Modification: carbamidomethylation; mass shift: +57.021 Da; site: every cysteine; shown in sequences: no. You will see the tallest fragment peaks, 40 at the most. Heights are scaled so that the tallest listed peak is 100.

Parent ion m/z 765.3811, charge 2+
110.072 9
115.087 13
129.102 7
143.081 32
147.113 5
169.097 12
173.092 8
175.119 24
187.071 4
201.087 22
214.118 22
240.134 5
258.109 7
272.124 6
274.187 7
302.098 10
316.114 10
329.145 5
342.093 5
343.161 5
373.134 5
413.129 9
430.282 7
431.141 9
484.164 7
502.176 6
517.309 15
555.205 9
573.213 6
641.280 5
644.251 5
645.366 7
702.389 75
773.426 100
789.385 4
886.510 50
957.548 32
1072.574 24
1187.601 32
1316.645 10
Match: AAAEDDALAGQSGVVR (prob. 0.99)
Monoisotopic mass: 1528.7481 Da
Mass error: -0.3 ppm
Bond coverage: 13 of 15
Organism: Spodoptera frugiperda
Order taken from the database: G13-V14
Ions assigned: a2 = 115.087 | b2 = 143.081 | int AE-CO = 173.092 | y1 = 175.119 | int DA = 187.071 | int AE = 201.087 | b3 = 214.118 | int AAE = 272.124 | y2 = 274.187 | int DDA = 302.098 | int AED = 316.114 | b4 = 343.161 | y4 = 430.282 | int AEDD = 431.141 | y5 = 517.309 | b6-H2O = 555.205 | b6 = 573.213 | b7 = 644.251 | y6 = 645.366 | y7 = 702.389 | y8 = 773.426 | y9 = 886.510 | y10 = 957.548 | y11 = 1072.574 | y12 = 1187.601 | y13 = 1316.645

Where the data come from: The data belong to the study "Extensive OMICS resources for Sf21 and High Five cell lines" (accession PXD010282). The study's record names Spodoptera frugiperda and Trichoplusia ni. Sample conditions: strain: Sf21; material: cells; extract: tryptic peptides, high pH reversed-phase prefractionated; method: MaxQuant Andromeda peak list, HCD FTMS. Digestion was done with trypsin. Fragments with a clear isotope pattern were recalculated as singly charged ions.